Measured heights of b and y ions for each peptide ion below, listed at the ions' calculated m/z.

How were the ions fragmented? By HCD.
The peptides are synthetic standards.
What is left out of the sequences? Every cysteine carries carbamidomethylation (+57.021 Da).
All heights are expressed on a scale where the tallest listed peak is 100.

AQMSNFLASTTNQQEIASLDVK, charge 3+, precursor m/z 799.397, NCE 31
147.11	50	y1
200.10	100	b2
246.18	57	y2
316.68	3	y6 2+
331.14	14	b3
361.21	36	y3
418.18	2	b4
474.29	22	y4
561.32	42	y5
565.81	3	y10 2+
622.83	4	y11 2+
632.36	74	y6
679.29	37	b6
745.45	47	y7
792.37	7	b7
802.91	2	y15 2+
863.41	17	b8
874.49	43	y8
950.44	3	b9
1002.55	33	y9
1099.04	3	y20 2+
1130.61	10	y10
1244.65	7	y11
1266.58	1	b12
1345.70	1	y12
1394.64	1	b13
1717.90	1	y16

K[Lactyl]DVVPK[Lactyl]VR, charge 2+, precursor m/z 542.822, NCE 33
175.12	17	y1
274.19	2	y2
286.18	2	y4 2+
316.15	43	b2
415.22	51	b3
442.76	10	y7 2+
474.30	2	y3
514.29	2	b4
571.36	100	y4
670.42	35	y5
769.49	44	y6
884.52	35	y7

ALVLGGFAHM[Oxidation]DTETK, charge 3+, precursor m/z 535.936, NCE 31
147.11	16	y1
185.13	100	b2
248.16	25	y2
284.20	23	b3
377.20	3	y3
478.25	13	y4
576.75	4	y10 2+
593.28	3	y5
605.26	31	y11 2+
658.39	1	b7
661.81	31	y12 2+
711.34	21	y13 2+
740.31	3	y6
877.37	7	y7
1095.48	5	y9
1209.52	3	y11

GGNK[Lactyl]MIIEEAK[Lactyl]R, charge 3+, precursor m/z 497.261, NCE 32
115.05	2	b2
175.12	39	y1
188.12	1	y2 2+
215.11	3	b4 2+
223.64	2	y3 2+
280.63	1	b5 2+
288.16	1	y4 2+
337.17	2	b6 2+
352.68	1	y5 2+
375.24	13	y2
409.22	3	y6 2+
429.21	23	b4
446.27	31	y3
531.29	1	y8 2+
560.25	22	b5
575.31	58	y4
658.33	3	b11 2+
673.33	21	b6
688.37	1	y10 2+
704.36	100	y5
786.42	5	b7
817.44	31	y6
915.46	1	b8
930.53	2	y7
1044.50	1	b9
1115.54	1	b10

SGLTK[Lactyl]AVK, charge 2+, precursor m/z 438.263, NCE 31
145.06	27	b2
147.11	54	y1
246.18	14	y2
258.14	21	b3
309.69	7	y5 2+
317.22	19	y3
359.19	4	b4
366.24	20	y6 2+
517.33	27	y4
618.38	100	y5
630.35	2	b6
731.47	27	y6
788.49	26	y7

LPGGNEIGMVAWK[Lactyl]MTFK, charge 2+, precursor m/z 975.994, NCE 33
147.11	14	y1
211.14	27	b2
268.17	11	b3
325.19	22	b4
568.27	89	b6
681.36	100	b7
968.49	19	b10